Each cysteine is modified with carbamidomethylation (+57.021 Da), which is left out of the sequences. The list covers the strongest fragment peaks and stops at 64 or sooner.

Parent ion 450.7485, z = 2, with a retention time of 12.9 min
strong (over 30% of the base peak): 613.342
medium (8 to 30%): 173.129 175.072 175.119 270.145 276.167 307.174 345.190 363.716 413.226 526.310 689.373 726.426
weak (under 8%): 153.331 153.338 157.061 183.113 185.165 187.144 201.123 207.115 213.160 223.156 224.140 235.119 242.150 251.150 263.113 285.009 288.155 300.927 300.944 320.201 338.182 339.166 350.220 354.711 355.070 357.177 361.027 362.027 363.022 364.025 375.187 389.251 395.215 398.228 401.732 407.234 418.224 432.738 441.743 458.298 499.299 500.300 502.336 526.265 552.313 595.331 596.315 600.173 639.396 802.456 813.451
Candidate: SSISLHTR
Conf.: very high, 99%
Chemical formula: C37H65N13O13 | Calculated mass: 899.4825 Da | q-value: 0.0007
Peak assignments: 157.061 (b2-H2O) | 173.129 (int SI-CO) | 175.072 (b2) | 175.119 (y1) | 183.113 (int SI-H2O) | 201.123 (int SI) | 223.156 (int LH-CO) | 251.150 (int LH) | 270.145 (b3-H2O) | 276.167 (y2) | 288.155 (b3) | 307.174 (y5++) | 338.182 (int SLH) | 354.711 (y6-H2O++) | 357.177 (b4-H2O) | 363.716 (y6++) | 375.187 (b4) | 395.215 (y3-H2O) | 398.228 (y7-H2O++) | 407.234 (y7++) | 413.226 (y3) | 441.743 (parent-H2O++) | 526.310 (y4) | 595.331 (y5-H2O) | 596.315 (y5-NH3) | 613.342 (y5) | 726.426 (y6) | 813.451 (y7)

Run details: Mycelia grown in YEPD, lysed in urea buffer, TCA/acetone precipitated, trypsin digested, high-pH reverse-phase fractionated, anti-lactyllysine immunoaffinity enriched; nanoLC C18 reversed-phase, Q Exactive Orbitrap data-dependent MS/MS. Experimental condition: organism: Botrytis cinerea; strain: B05.10; material: mycelium; genotype: wild type; medium: YEPD; extract: anti-lactyllysine enriched tryptic peptides. Cleaved with trypsin. The instrument in this experiment was Q Exactive HF; ions were fragmented by HCD.